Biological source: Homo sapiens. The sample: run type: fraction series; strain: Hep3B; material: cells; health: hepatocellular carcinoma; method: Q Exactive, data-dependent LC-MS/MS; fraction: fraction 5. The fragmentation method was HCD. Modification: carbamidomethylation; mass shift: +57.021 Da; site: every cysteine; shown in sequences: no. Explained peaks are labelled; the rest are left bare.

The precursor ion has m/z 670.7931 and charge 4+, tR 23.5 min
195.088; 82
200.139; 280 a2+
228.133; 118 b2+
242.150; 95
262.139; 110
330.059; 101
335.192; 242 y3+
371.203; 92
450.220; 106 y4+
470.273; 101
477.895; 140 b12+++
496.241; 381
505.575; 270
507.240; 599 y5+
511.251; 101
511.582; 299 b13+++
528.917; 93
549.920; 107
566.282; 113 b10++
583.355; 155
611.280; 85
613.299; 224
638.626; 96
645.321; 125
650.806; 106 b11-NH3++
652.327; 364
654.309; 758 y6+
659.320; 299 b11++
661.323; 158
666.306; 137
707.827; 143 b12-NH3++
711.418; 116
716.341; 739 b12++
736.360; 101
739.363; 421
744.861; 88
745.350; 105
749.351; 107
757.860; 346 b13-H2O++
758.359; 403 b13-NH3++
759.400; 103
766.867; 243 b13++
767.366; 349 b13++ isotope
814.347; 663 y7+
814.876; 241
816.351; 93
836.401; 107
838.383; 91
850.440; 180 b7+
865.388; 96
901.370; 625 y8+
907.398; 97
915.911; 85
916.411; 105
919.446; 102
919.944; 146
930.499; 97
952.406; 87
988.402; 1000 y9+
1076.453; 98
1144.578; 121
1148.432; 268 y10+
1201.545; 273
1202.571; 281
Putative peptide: NLKDELHHSGWNTCSSCFGDSTK
Match confidence: 99%
Formula: C111H166N34O40S2
Calculated monoisotopic mass: 2679.1442 Da
Mass error: -0.3 ppm
Intensity explained: 57%
Organism: Homo sapiens
Observed mass: 2679.143 Da